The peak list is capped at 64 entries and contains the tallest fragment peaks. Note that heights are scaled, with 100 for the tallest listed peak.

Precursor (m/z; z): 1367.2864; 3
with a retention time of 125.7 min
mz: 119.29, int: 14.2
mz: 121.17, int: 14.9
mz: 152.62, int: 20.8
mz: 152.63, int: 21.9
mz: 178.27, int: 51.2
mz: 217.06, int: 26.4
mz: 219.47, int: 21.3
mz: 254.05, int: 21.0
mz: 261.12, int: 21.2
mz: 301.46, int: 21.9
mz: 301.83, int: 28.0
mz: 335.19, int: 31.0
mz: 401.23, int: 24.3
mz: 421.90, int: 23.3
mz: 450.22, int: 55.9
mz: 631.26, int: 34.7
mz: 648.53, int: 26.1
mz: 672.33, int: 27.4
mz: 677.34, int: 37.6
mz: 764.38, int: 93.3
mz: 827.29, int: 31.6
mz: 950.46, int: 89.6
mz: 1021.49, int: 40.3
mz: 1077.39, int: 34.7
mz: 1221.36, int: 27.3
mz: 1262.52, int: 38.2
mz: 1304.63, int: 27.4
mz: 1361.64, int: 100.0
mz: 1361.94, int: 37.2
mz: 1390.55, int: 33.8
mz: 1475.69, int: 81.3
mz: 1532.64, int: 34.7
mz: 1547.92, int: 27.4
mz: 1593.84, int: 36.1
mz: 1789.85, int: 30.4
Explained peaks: none made
Rank 1: no peptide assigned
Neutral mass: 4098.837 Da

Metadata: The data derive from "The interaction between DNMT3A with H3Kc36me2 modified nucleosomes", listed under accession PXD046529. Organism: Homo sapiens. Recorded for this sample: material: recombinant DNMT3A1 (1-427) in complex with H3Kc36me2 nucleosomes; treatment: EDC/sulfo-NHS cross-linking; extract: gel bands above DNMT3A1 1-427, tryptic digest. The peptides come from proteins digested with trypsin. MS instrument: Orbitrap Fusion Lumos.